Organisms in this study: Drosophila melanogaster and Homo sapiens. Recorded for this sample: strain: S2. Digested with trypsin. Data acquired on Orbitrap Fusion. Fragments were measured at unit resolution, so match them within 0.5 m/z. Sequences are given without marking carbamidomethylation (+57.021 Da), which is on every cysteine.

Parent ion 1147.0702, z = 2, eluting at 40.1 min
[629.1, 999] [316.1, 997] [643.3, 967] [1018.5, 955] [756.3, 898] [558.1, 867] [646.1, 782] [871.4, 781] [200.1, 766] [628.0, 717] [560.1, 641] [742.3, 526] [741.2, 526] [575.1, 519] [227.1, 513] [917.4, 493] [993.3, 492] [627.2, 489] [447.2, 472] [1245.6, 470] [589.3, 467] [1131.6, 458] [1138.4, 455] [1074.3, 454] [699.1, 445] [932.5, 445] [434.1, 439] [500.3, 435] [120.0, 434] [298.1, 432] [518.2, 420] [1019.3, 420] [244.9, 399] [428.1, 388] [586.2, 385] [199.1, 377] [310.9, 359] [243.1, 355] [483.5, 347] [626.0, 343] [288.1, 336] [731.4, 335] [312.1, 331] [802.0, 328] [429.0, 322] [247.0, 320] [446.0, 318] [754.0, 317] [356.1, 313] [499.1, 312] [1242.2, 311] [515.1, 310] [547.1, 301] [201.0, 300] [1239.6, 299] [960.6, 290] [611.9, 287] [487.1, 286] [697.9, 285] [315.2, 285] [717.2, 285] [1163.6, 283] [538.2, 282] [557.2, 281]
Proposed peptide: QAMDEAIASMNLFDLGGQLLR
Reliability: 99%
Modifications: none
Calculated mass: 2292.1242 Da
Mass error: +0.7 ppm
Bond coverage: 13 of 20
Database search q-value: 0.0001
Protein: Poly(U)-binding-splicing factor hfp (hfp, Q8T6B9)
Protein positions: 279-299
Stretches of unproven order: Q1-A2, M3-D4, I7-S9, G17-L19, L20-R21
Assignments:
m/z 288.1: y2
m/z 586.2: y5
m/z 643.3: y6
m/z 756.3: y7
m/z 871.4: y8
m/z 1018.5: y9
m/z 1131.6: y10
m/z 1245.6: y11
m/z 200.1: b2
m/z 446.0: b4
m/z 575.1: b5
m/z 646.1: b6
m/z 917.4: b9
m/z 428.1: b4-H2O
m/z 557.2: b5-H2O
m/z 741.2: b7-H2O
m/z 742.3: b7-NH3
m/z 120.0: imm(F)
m/z 1019.3: y9 13C